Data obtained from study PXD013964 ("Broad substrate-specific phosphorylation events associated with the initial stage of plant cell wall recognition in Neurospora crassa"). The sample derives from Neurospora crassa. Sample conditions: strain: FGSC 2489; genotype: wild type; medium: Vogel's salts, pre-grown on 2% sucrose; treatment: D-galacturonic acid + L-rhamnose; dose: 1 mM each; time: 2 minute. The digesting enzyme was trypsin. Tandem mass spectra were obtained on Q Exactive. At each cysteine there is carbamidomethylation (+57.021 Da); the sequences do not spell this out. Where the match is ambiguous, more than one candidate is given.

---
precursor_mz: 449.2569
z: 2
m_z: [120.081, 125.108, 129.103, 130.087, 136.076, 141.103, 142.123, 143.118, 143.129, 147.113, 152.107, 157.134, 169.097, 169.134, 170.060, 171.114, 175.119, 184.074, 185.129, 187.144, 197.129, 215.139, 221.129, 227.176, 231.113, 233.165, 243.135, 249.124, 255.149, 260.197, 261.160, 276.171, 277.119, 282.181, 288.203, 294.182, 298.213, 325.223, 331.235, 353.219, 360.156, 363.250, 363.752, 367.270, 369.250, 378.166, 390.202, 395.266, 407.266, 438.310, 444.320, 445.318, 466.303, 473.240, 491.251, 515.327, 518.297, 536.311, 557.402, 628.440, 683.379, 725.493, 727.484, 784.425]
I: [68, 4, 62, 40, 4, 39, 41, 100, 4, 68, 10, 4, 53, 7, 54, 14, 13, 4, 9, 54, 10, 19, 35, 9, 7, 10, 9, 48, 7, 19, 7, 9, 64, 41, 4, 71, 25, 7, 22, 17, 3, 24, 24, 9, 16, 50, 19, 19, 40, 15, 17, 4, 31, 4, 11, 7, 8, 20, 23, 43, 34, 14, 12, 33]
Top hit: ITFELFK [very high]
Modifications: none; Molecular formula: C45H68N8O11; Precursor mass error: -1.7 ppm; Cleavages seen: 6 of 6; Protein's organism: Neurospora crassa; Order taken from the database: none
Fragment ions:
120.08	F immonium
129.10	y_1-H2O
130.09	y_1-NH3
147.11	y_1
187.14	a_2
197.13	b_2-H2O
215.14	b_2
276.17	y_2-H2O
294.18	y_2
360.16	TFE-H2O internal
378.17	TFE internal
390.20	FEL internal
407.27	y_3
473.24	b_4-H2O
491.25	b_4
518.30	y_4-H2O
536.31	y_4
683.38	y_5
784.43	y_6